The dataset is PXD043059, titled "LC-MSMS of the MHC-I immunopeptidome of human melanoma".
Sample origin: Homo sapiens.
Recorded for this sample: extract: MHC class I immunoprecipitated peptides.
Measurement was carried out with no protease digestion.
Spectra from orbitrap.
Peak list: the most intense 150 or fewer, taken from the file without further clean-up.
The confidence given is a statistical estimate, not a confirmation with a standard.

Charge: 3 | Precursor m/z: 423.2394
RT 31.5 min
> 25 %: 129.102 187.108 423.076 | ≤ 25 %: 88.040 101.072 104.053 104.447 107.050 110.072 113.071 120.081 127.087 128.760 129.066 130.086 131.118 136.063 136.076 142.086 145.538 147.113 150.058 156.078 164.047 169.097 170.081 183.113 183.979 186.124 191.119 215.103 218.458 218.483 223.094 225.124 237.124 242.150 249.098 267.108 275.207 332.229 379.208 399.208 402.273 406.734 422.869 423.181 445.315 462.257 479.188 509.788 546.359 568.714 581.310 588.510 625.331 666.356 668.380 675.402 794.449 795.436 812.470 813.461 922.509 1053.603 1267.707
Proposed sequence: DVIQHETIGKK
P(correct): 99%
Formula: C55H94N16O18
Calculated monoisotopic mass: 1266.6932 Da
Intensity explained: 60%
Backbone bonds with an ion: 8 of 10
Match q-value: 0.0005
Protein match: X-ray repair cross-complementing protein 5 (XRCC5, P13010)
Species: Homo sapiens
Precursor neutral mass: 1266.696 Da
Stretches of unproven order: D1-V2, I3-Q4
Annotation: a1 at 88.040; imm. Q at 101.072; imm. H at 110.072; y1-H2O at 129.102; y1-NH3 at 130.086; y1 at 147.113; internal GK at 186.124; a2 at 187.108; b2 at 215.103; internal IQ at 242.150; internal HE-H2O at 249.098; internal HE at 267.108; y2 at 275.207; y3 at 332.229; internal IQH at 379.208; y7 2+ at 406.734; y4 at 445.315; y8-NH3 2+ at 462.257; y5 at 546.359; y6 at 675.402; y7-H2O at 794.449; y7-NH3 at 795.436; y7 at 812.470; y8-H2O at 922.509; y9 at 1053.603